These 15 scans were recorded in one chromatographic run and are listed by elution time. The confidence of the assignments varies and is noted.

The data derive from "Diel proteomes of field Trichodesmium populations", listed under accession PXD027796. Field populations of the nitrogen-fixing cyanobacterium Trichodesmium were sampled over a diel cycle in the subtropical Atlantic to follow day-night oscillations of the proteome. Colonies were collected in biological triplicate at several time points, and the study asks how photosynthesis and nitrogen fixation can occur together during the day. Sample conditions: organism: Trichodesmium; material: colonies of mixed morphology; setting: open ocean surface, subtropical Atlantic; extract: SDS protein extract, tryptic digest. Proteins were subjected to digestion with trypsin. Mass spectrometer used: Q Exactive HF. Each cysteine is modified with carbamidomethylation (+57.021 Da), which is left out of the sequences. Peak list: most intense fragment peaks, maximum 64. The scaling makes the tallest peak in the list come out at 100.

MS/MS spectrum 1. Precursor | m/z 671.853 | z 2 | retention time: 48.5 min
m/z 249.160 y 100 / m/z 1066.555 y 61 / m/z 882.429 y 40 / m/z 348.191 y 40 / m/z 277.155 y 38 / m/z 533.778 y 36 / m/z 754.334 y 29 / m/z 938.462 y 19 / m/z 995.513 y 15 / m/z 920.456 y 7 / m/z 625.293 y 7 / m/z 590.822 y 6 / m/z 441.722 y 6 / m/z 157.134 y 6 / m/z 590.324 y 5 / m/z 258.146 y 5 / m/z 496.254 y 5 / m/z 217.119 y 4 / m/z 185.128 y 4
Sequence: YIAIKEEQAQK and a sodium ion in place of a proton (+21.982 Da), position not fixed by the fragments - 90%
Fragment matches:
m/z 249.160 y 100 ion a2 / m/z 1066.555 y 61 ion y9 / m/z 882.429 y 40 ion y7 / m/z 348.191 y 40 ion b3 / m/z 277.155 y 38 ion b2 / m/z 533.778 y 36 ion y9++ / m/z 754.334 y 29 ion y6 / m/z 938.462 y 19 ion n/a / m/z 995.513 y 15 ion y8 / m/z 920.456 y 7 ion n/a / m/z 625.293 y 7 ion y5 / m/z 590.822 y 6 ion y10++ iso1 / m/z 441.722 y 6 ion y7++ / m/z 157.134 y 6 ion int(IA-CO) / m/z 590.324 y 5 ion y10++ / m/z 258.146 y 5 ion y2-NH3 / m/z 496.254 y 5 ion n/a / m/z 217.119 y 4 ion n/a / m/z 185.128 y 4 ion int(IA)

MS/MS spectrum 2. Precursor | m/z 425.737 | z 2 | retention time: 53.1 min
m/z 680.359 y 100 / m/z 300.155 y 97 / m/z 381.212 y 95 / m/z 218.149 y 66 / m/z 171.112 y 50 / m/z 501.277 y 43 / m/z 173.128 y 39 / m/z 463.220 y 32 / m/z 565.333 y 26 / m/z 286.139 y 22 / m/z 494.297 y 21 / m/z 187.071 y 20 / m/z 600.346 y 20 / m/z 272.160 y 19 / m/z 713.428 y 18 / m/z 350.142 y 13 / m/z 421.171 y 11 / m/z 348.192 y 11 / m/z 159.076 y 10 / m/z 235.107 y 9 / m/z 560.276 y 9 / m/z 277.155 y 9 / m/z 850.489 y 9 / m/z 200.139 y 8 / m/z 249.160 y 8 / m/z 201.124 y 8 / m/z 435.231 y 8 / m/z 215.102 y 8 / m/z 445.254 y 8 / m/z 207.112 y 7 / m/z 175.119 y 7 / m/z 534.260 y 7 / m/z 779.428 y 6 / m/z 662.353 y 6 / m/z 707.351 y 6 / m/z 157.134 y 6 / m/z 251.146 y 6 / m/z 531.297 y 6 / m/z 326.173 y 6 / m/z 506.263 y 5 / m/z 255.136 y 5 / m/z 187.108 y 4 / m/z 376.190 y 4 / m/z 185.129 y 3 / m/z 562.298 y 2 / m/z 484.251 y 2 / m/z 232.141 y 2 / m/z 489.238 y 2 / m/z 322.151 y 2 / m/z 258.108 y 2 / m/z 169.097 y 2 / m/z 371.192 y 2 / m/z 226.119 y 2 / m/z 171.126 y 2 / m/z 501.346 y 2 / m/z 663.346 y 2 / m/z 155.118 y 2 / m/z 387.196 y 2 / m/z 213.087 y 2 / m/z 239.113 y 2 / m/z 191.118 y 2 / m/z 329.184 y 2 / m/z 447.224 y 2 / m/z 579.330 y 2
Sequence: AVDAIYAK - 99%
PTMs: none | Molecular formula: C39H63N9O12 | Bond coverage: 6 of 7 | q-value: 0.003
Fragment matches:
m/z 680.359 y 100 ion y6 / m/z 300.155 y 97 ion int(DAI) / m/z 381.212 y 95 ion y3 / m/z 218.149 y 66 ion y2 / m/z 171.112 y 50 ion b2 / m/z 501.277 y 43 ion n/a / m/z 173.128 y 39 ion n/a / m/z 463.220 y 32 ion int(DAIY) / m/z 565.333 y 26 ion y5 / m/z 286.139 y 22 ion b3 / m/z 494.297 y 21 ion y4 / m/z 187.071 y 20 ion int(DA) / m/z 600.346 y 20 ion n/a / m/z 272.160 y 19 ion n/a / m/z 713.428 y 18 ion n/a / m/z 350.142 y 13 ion n/a / m/z 421.171 y 11 ion n/a / m/z 348.192 y 11 ion int(AIY) / m/z 159.076 y 10 ion int(DA-CO) / m/z 235.107 y 9 ion int(YA) / m/z 560.276 y 9 ion n/a / m/z 277.155 y 9 ion int(IY) / m/z 850.489 y 9 ion n/a / m/z 200.139 y 8 ion y2-H2O / m/z 249.160 y 8 ion int(IY-CO) / m/z 201.124 y 8 ion y2-NH3 / m/z 435.231 y 8 ion n/a / m/z 215.102 y 8 ion int(VD) / m/z 445.254 y 8 ion n/a / m/z 207.112 y 7 ion int(YA-CO) / m/z 175.119 y 7 ion n/a / m/z 534.260 y 7 ion n/a / m/z 779.428 y 6 ion y7 / m/z 662.353 y 6 ion y6-H2O / m/z 707.351 y 6 ion n/a / m/z 157.134 y 6 ion int(AI-CO) / m/z 251.146 y 6 ion n/a / m/z 531.297 y 6 ion n/a / m/z 326.173 y 6 ion n/a / m/z 506.263 y 5 ion n/a / m/z 255.136 y 5 ion n/a / m/z 187.108 y 4 ion int(VD-CO) / m/z 376.190 y 4 ion n/a / m/z 185.129 y 3 ion int(AI) / m/z 562.298 y 2 ion n/a / m/z 484.251 y 2 ion n/a / m/z 232.141 y 2 ion n/a / m/z 489.238 y 2 ion n/a / m/z 322.151 y 2 ion n/a / m/z 258.108 y 2 ion n/a / m/z 169.097 y 2 ion n/a / m/z 371.192 y 2 ion n/a / m/z 226.119 y 2 ion n/a / m/z 171.126 y 2 ion n/a / m/z 501.346 y 2 ion n/a / m/z 663.346 y 2 ion n/a / m/z 155.118 y 2 ion n/a / m/z 387.196 y 2 ion n/a / m/z 213.087 y 2 ion n/a / m/z 239.113 y 2 ion n/a / m/z 191.118 y 2 ion n/a / m/z 329.184 y 2 ion n/a / m/z 447.224 y 2 ion n/a / m/z 579.330 y 2 ion n/a

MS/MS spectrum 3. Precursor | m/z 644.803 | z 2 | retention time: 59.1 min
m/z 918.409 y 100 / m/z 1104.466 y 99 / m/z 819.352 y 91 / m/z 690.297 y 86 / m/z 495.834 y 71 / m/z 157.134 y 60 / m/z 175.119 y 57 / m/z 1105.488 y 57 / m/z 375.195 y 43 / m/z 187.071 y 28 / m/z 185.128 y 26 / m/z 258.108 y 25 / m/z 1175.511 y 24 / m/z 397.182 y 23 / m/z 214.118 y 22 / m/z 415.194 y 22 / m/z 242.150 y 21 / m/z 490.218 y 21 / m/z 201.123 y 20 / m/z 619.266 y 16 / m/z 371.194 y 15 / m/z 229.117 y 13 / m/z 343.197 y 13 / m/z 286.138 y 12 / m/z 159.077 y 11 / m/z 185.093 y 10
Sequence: LAGEVEAEDAER - 99%
PTMs: none | Molecular formula: C52H85N15O23 | Bond coverage: 10 of 11 | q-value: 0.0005
Fragment matches:
m/z 918.409 y 100 ion y8 / m/z 1104.466 y 99 ion y10 / m/z 819.352 y 91 ion y7 / m/z 690.297 y 86 ion y6 / m/z 495.834 y 71 ion n/a / m/z 157.134 y 60 ion a2 / m/z 175.119 y 57 ion y1 / m/z 1105.488 y 57 ion n/a / m/z 375.195 y 43 ion y3 / m/z 187.071 y 28 ion int(GE) / m/z 185.128 y 26 ion b2 / m/z 258.108 y 25 ion int(AGE) / m/z 1175.511 y 24 ion y11 / m/z 397.182 y 23 ion n/a / m/z 214.118 y 22 ion n/a / m/z 415.194 y 22 ion n/a / m/z 242.150 y 21 ion b3 / m/z 490.218 y 21 ion y4 / m/z 201.123 y 20 ion int(EV-CO) / m/z 619.266 y 16 ion y5 / m/z 371.194 y 15 ion b4 / m/z 229.117 y 13 ion int(EV) / m/z 343.197 y 13 ion a4 / m/z 286.138 y 12 ion int(GEV) / m/z 159.077 y 11 ion int(GE-CO) / m/z 185.093 y 10 ion n/a

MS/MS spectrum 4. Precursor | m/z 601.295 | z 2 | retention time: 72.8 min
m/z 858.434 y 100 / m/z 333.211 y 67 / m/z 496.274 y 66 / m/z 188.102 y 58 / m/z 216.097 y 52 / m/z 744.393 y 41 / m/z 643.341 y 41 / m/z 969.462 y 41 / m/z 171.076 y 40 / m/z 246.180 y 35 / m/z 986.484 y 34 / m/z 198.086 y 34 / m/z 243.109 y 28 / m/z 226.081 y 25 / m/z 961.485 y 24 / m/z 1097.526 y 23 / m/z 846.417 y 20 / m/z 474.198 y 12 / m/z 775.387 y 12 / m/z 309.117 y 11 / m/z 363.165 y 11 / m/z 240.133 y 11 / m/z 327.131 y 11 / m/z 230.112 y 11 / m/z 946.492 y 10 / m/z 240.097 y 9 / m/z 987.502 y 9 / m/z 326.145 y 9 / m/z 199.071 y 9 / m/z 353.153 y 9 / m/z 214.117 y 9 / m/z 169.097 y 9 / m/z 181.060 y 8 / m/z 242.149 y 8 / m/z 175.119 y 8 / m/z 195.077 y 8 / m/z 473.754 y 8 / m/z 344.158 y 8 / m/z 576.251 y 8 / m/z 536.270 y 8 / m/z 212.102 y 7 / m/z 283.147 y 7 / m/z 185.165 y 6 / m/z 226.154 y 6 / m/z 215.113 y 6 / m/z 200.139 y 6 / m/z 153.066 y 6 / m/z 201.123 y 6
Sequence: NTQNTFYSVK - 99%
PTMs: none | Molecular formula: C53H80N14O18 | Bond coverage: 7 of 9 | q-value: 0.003
Fragment matches:
m/z 858.434 y 100 ion y7 / m/z 333.211 y 67 ion y3 / m/z 496.274 y 66 ion y4 / m/z 188.102 y 58 ion a2 / m/z 216.097 y 52 ion b2 / m/z 744.393 y 41 ion y6 / m/z 643.341 y 41 ion y5 / m/z 969.462 y 41 ion y8-NH3 / m/z 171.076 y 40 ion n/a / m/z 246.180 y 35 ion y2 / m/z 986.484 y 34 ion y8 / m/z 198.086 y 34 ion b2-H2O / m/z 243.109 y 28 ion int(QN) / m/z 226.081 y 25 ion n/a / m/z 961.485 y 24 ion n/a / m/z 1097.526 y 23 ion n/a / m/z 846.417 y 20 ion n/a / m/z 474.198 y 12 ion n/a / m/z 775.387 y 12 ion n/a / m/z 309.117 y 11 ion n/a / m/z 363.165 y 11 ion int(NTF) / m/z 240.133 y 11 ion n/a / m/z 327.131 y 11 ion b3-NH3 / m/z 230.112 y 11 ion int(TQ) / m/z 946.492 y 10 ion n/a / m/z 240.097 y 9 ion n/a / m/z 987.502 y 9 ion n/a / m/z 326.145 y 9 ion b3-H2O / m/z 199.071 y 9 ion b2-NH3 / m/z 353.153 y 9 ion n/a / m/z 214.117 y 9 ion n/a / m/z 169.097 y 9 ion n/a / m/z 181.060 y 8 ion n/a / m/z 242.149 y 8 ion n/a / m/z 175.119 y 8 ion n/a / m/z 195.077 y 8 ion n/a / m/z 473.754 y 8 ion n/a / m/z 344.158 y 8 ion b3 / m/z 576.251 y 8 ion n/a / m/z 536.270 y 8 ion n/a / m/z 212.102 y 7 ion int(TQ-H2O) / m/z 283.147 y 7 ion n/a / m/z 185.165 y 6 ion n/a / m/z 226.154 y 6 ion n/a / m/z 215.113 y 6 ion int(QN-CO) / m/z 200.139 y 6 ion n/a / m/z 153.066 y 6 ion n/a / m/z 201.123 y 6 ion n/a

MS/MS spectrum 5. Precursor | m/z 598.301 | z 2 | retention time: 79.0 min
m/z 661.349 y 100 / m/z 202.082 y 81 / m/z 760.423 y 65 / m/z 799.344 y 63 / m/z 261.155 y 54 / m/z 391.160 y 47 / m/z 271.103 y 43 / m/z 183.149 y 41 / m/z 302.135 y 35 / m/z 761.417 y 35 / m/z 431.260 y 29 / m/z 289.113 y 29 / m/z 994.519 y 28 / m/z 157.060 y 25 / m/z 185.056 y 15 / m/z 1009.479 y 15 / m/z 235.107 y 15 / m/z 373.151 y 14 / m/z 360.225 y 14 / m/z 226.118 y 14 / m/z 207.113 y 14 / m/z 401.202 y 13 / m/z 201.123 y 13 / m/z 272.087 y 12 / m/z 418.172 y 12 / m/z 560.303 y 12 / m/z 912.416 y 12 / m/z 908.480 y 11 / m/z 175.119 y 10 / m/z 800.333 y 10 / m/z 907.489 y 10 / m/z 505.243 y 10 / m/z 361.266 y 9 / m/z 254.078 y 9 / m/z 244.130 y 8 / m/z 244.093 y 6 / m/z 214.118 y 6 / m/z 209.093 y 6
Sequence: SNSFVTEAVNK - 99%
PTMs: none | Molecular formula: C51H82N14O19 | Bond coverage: 8 of 10 | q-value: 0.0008
Fragment matches:
m/z 661.349 y 100 ion y6 / m/z 202.082 y 81 ion b2 / m/z 760.423 y 65 ion y7 / m/z 799.344 y 63 ion n/a / m/z 261.155 y 54 ion y2 / m/z 391.160 y 47 ion n/a / m/z 271.103 y 43 ion b3-H2O / m/z 183.149 y 41 ion n/a / m/z 302.135 y 35 ion int(TEA) / m/z 761.417 y 35 ion n/a / m/z 431.260 y 29 ion y4 / m/z 289.113 y 29 ion b3 / m/z 994.519 y 28 ion y9 / m/z 157.060 y 25 ion n/a / m/z 185.056 y 15 ion b2-NH3 / m/z 1009.479 y 15 ion n/a / m/z 235.107 y 15 ion int(SF) / m/z 373.151 y 14 ion n/a / m/z 360.225 y 14 ion y3 / m/z 226.118 y 14 ion n/a / m/z 207.113 y 14 ion int(SF-CO) / m/z 401.202 y 13 ion int(VTEA) / m/z 201.123 y 13 ion int(VT) / m/z 272.087 y 12 ion b3-NH3 / m/z 418.172 y 12 ion b4-H2O / m/z 560.303 y 12 ion y5 / m/z 912.416 y 12 ion n/a / m/z 908.480 y 11 ion n/a / m/z 175.119 y 10 ion n/a / m/z 800.333 y 10 ion n/a / m/z 907.489 y 10 ion y8 / m/z 505.243 y 10 ion n/a / m/z 361.266 y 9 ion n/a / m/z 254.078 y 9 ion n/a / m/z 244.130 y 8 ion y2-NH3 / m/z 244.093 y 6 ion n/a / m/z 214.118 y 6 ion int(VN) / m/z 209.093 y 6 ion n/a

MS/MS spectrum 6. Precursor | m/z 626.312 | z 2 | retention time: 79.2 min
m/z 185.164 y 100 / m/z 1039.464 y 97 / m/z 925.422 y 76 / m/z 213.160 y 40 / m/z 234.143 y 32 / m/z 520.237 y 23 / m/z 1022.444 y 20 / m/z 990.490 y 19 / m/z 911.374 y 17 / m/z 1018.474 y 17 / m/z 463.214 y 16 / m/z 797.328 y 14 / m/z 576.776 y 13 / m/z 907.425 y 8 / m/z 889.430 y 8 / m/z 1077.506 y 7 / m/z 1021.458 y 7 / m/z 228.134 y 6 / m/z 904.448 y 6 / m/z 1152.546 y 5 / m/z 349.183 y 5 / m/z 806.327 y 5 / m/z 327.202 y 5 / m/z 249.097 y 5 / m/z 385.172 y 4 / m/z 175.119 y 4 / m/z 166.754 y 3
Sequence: VINPENLSESK with a sodium ion in place of a proton (+21.982 Da); the site is not settled - 90%
Fragment matches:
m/z 185.164 y 100 ion a2 / m/z 1039.464 y 97 ion y9 / m/z 925.422 y 76 ion y8 / m/z 213.160 y 40 ion b2 / m/z 234.143 y 32 ion y2 / m/z 520.237 y 23 ion y9++ / m/z 1022.444 y 20 ion y9-NH3 / m/z 990.490 y 19 ion a9 / m/z 911.374 y 17 ion n/a / m/z 1018.474 y 17 ion b9 / m/z 463.214 y 16 ion y8++ / m/z 797.328 y 14 ion n/a / m/z 576.776 y 13 ion y10++ / m/z 907.425 y 8 ion n/a / m/z 889.430 y 8 ion n/a / m/z 1077.506 y 7 ion n/a / m/z 1021.458 y 7 ion y9-H2O / m/z 228.134 y 6 ion int(IN) / m/z 904.448 y 6 ion n/a / m/z 1152.546 y 5 ion y10 / m/z 349.183 y 5 ion n/a / m/z 806.327 y 5 ion n/a / m/z 327.202 y 5 ion b3 / m/z 249.097 y 5 ion n/a / m/z 385.172 y 4 ion y3 / m/z 175.119 y 4 ion n/a / m/z 166.754 y 3 ion n/a

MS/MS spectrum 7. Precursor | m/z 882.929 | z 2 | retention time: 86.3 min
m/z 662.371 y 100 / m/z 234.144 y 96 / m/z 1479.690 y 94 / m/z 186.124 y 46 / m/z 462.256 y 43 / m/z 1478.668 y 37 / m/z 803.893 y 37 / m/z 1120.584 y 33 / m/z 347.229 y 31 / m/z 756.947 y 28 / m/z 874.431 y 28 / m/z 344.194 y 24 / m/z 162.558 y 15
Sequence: unassigned

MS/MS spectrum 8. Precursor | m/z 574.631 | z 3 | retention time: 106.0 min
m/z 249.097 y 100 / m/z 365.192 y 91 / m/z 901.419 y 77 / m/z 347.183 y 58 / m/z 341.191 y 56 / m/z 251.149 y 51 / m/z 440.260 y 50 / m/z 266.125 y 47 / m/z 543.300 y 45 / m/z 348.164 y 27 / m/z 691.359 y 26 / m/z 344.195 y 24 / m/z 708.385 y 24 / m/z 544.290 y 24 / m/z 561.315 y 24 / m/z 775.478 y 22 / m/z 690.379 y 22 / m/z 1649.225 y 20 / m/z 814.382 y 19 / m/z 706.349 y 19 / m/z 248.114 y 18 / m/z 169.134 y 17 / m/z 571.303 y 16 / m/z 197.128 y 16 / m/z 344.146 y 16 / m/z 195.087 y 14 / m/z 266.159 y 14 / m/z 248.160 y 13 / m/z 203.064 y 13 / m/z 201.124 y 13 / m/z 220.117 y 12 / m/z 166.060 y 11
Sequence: QHVPVFISDQMVGHK - 99%
PTMs: none | Molecular formula: C77H120N22O21S | Bond coverage: 9 of 14 | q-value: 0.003
Fragment matches:
m/z 249.097 y 100 ion b2-NH3 / m/z 365.192 y 91 ion b3 / m/z 901.419 y 77 ion y8 / m/z 347.183 y 58 ion b3-H2O / m/z 341.191 y 56 ion y3 / m/z 251.149 y 51 ion n/a / m/z 440.260 y 50 ion y4 / m/z 266.125 y 47 ion b2 / m/z 543.300 y 45 ion b5-H2O / m/z 348.164 y 27 ion b3-NH3 / m/z 691.359 y 26 ion b12++ / m/z 344.195 y 24 ion int(PVF) / m/z 708.385 y 24 ion b6 / m/z 544.290 y 24 ion b5-NH3 / m/z 561.315 y 24 ion b5 / m/z 775.478 y 22 ion n/a / m/z 690.379 y 22 ion b6-H2O / m/z 1649.225 y 20 ion n/a / m/z 814.382 y 19 ion y7 / m/z 706.349 y 19 ion n/a / m/z 248.114 y 18 ion b2-H2O / m/z 169.134 y 17 ion int(VP-CO) / m/z 571.303 y 16 ion y5 / m/z 197.128 y 16 ion int(VP) / m/z 344.146 y 16 ion n/a / m/z 195.087 y 14 ion int(GH) / m/z 266.159 y 14 ion y2-H2O / m/z 248.160 y 13 ion n/a / m/z 203.064 y 13 ion n/a / m/z 201.124 y 13 ion int(IS) / m/z 220.117 y 12 ion n/a / m/z 166.060 y 11 ion n/a

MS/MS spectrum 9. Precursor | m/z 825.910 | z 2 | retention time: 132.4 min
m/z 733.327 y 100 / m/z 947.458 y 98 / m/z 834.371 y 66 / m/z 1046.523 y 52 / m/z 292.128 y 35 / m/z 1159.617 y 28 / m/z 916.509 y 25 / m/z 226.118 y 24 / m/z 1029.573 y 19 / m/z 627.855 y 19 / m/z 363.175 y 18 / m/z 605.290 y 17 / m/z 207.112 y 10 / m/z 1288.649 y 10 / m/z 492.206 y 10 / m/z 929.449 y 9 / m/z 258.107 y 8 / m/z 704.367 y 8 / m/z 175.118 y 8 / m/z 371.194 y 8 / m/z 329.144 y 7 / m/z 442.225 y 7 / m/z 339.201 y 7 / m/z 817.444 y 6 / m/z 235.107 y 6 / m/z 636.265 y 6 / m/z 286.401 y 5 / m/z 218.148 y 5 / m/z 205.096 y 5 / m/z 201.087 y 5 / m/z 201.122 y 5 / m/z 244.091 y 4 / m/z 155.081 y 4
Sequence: AYGAELVLTPGS[Formyl]EGMK - 85%
PTMs: formylation on S12 | Molecular formula: C72H115N17O25S | Bond coverage: 9 of 15 | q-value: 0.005
Fragment matches:
m/z 733.327 y 100 ion y7 / m/z 947.458 y 98 ion y9 / m/z 834.371 y 66 ion y8 / m/z 1046.523 y 52 ion y10 / m/z 292.128 y 35 ion b3 / m/z 1159.617 y 28 ion y11 / m/z 916.509 y 25 ion n/a / m/z 226.118 y 24 ion n/a / m/z 1029.573 y 19 ion n/a / m/z 627.855 y 19 ion n/a / m/z 363.175 y 18 ion n/a / m/z 605.290 y 17 ion b6 / m/z 207.112 y 10 ion a2 / m/z 1288.649 y 10 ion y12 / m/z 492.206 y 10 ion b5 / m/z 929.449 y 9 ion y9-H2O / m/z 258.107 y 8 ion int(GAE) / m/z 704.367 y 8 ion b7 / m/z 175.118 y 8 ion n/a / m/z 371.194 y 8 ion int(GAEL) / m/z 329.144 y 7 ion n/a / m/z 442.225 y 7 ion n/a / m/z 339.201 y 7 ion n/a / m/z 817.444 y 6 ion b8 / m/z 235.107 y 6 ion b2 / m/z 636.265 y 6 ion y6 / m/z 286.401 y 5 ion n/a / m/z 218.148 y 5 ion n/a / m/z 205.096 y 5 ion n/a / m/z 201.087 y 5 ion int(AE) / m/z 201.122 y 5 ion n/a / m/z 244.091 y 4 ion n/a / m/z 155.081 y 4 ion int(PG)

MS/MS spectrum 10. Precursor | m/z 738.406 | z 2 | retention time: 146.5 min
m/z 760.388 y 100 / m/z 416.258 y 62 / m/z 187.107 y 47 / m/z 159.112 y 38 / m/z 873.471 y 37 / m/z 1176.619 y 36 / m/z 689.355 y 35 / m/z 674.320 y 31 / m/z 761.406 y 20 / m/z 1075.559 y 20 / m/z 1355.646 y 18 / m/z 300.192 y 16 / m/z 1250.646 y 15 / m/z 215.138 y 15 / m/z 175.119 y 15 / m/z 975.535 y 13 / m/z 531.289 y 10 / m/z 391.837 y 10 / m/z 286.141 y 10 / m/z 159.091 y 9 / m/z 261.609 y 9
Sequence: SVLTTTIASAD[Methyl]LGGR - 70%; SVLTTTIASADLGGR[Methyl] - 15%
Positional isomers that this scan does not fully resolve.
Fragment matches, assuming the first:
m/z 760.388 y 100 ion y8 / m/z 416.258 y 62 ion n/a / m/z 187.107 y 47 ion b2 / m/z 159.112 y 38 ion a2 / m/z 873.471 y 37 ion y9 / m/z 1176.619 y 36 ion y12 / m/z 689.355 y 35 ion y7 / m/z 674.320 y 31 ion n/a / m/z 761.406 y 20 ion n/a / m/z 1075.559 y 20 ion y11 / m/z 1355.646 y 18 ion n/a / m/z 300.192 y 16 ion b3 / m/z 1250.646 y 15 ion n/a / m/z 215.138 y 15 ion int(LT) / m/z 175.119 y 15 ion y1 / m/z 975.535 y 13 ion n/a / m/z 531.289 y 10 ion y5 / m/z 391.837 y 10 ion n/a / m/z 286.141 y 10 ion n/a / m/z 159.091 y 9 ion n/a / m/z 261.609 y 9 ion n/a

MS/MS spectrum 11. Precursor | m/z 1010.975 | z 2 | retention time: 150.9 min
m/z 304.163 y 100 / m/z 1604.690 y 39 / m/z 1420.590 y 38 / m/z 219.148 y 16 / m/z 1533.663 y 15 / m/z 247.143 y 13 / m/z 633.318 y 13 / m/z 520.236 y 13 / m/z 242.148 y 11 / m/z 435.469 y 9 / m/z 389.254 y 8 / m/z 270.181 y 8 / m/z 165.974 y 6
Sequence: unassigned

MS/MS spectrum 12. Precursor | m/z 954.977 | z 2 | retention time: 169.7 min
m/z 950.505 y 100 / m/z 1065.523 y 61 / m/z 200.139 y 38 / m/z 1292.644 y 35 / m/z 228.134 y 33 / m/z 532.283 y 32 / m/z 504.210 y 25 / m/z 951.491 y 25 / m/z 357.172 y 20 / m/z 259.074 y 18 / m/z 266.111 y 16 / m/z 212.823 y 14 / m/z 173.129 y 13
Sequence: NIEM[Oxidation]LNLD[Methyl]GSLFTQQR - 15%; NIEM[Oxidation]LNLDGSLFTQQR[Methyl] - 10%
Positional isomers that this scan does not fully resolve.
Fragment matches, assuming the first:
m/z 950.505 y 100 ion n/a / m/z 1065.523 y 61 ion y9 / m/z 200.139 y 38 ion a2 / m/z 1292.644 y 35 ion y11 / m/z 228.134 y 33 ion b2 / m/z 532.283 y 32 ion y4 / m/z 504.210 y 25 ion b4 / m/z 951.491 y 25 ion n/a / m/z 357.172 y 20 ion b3 / m/z 259.074 y 18 ion n/a / m/z 266.111 y 16 ion n/a / m/z 212.823 y 14 ion n/a / m/z 173.129 y 13 ion n/a

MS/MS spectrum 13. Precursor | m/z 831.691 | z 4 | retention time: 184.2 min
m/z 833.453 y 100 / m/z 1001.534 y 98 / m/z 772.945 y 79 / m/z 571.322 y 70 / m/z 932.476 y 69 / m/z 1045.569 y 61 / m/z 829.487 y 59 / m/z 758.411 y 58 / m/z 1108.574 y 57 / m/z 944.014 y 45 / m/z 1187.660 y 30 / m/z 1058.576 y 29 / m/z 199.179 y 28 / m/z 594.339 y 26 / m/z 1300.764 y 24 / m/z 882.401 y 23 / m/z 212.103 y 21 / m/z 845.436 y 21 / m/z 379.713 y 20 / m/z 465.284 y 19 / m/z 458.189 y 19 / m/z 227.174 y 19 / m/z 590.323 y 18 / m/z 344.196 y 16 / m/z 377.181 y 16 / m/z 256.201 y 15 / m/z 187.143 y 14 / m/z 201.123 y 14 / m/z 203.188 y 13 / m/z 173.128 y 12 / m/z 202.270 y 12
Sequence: IITHPNFNGNTLDNDIMLIK[Methyl]LSSPATLNSR - 40%
Fragment matches:
m/z 833.453 y 100 ion n/a / m/z 1001.534 y 98 ion y18++ / m/z 772.945 y 79 ion y14++ / m/z 571.322 y 70 ion n/a / m/z 932.476 y 69 ion y9 / m/z 1045.569 y 61 ion y10 / m/z 829.487 y 59 ion y15++ / m/z 758.411 y 58 ion y7 / m/z 1108.574 y 57 ion b10 / m/z 944.014 y 45 ion y17++ / m/z 1187.660 y 30 ion y11 / m/z 1058.576 y 29 ion n/a / m/z 199.179 y 28 ion a2 / m/z 594.339 y 26 ion y11++ / m/z 1300.764 y 24 ion y12 / m/z 882.401 y 23 ion n/a / m/z 212.103 y 21 ion int(PN) / m/z 845.436 y 21 ion y8 / m/z 379.713 y 20 ion y7++ / m/z 465.284 y 19 ion b4 / m/z 458.189 y 19 ion int(LDND) / m/z 227.174 y 19 ion b2 / m/z 590.323 y 18 ion y5 / m/z 344.196 y 16 ion n/a / m/z 377.181 y 16 ion n/a / m/z 256.201 y 15 ion int(IK[Methyl]) / m/z 187.143 y 14 ion n/a / m/z 201.123 y 14 ion int(LS) / m/z 203.188 y 13 ion n/a / m/z 173.128 y 12 ion int(LS-CO) / m/z 202.270 y 12 ion n/a

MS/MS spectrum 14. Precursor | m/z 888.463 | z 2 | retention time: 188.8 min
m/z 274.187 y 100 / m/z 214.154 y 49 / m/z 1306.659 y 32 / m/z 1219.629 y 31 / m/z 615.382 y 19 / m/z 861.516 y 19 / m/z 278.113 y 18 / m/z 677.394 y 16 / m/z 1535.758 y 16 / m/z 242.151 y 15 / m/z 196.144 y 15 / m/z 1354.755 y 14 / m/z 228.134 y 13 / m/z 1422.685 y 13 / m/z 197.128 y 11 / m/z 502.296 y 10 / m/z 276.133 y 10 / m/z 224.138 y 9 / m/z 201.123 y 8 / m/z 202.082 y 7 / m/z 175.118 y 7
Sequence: unassigned

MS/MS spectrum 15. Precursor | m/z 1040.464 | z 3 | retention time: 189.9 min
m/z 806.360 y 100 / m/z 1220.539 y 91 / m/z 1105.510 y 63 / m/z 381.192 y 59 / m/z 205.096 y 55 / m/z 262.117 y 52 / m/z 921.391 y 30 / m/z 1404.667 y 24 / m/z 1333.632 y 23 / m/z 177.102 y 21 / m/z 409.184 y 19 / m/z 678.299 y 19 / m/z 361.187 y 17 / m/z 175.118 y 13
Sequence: GFGFVEMSSEN[Deamidated]EEQKAIEALDGAEWMGR at M+1 - 70%; GFGFVEMSSENEEQ[Deamidated]KAIEALDGAEWMGR at M+1 - 20%
Fragment matches, assuming the first:
m/z 806.360 y 100 ion y7 / m/z 1220.539 y 91 ion n/a / m/z 1105.510 y 63 ion y10 / m/z 381.192 y 59 ion a4 / m/z 205.096 y 55 ion b2 / m/z 262.117 y 52 ion b3 / m/z 921.391 y 30 ion y8 / m/z 1404.667 y 24 ion n/a / m/z 1333.632 y 23 ion n/a / m/z 177.102 y 21 ion a2 / m/z 409.184 y 19 ion b4 / m/z 678.299 y 19 ion y5 / m/z 361.187 y 17 ion n/a / m/z 175.118 y 13 ion y1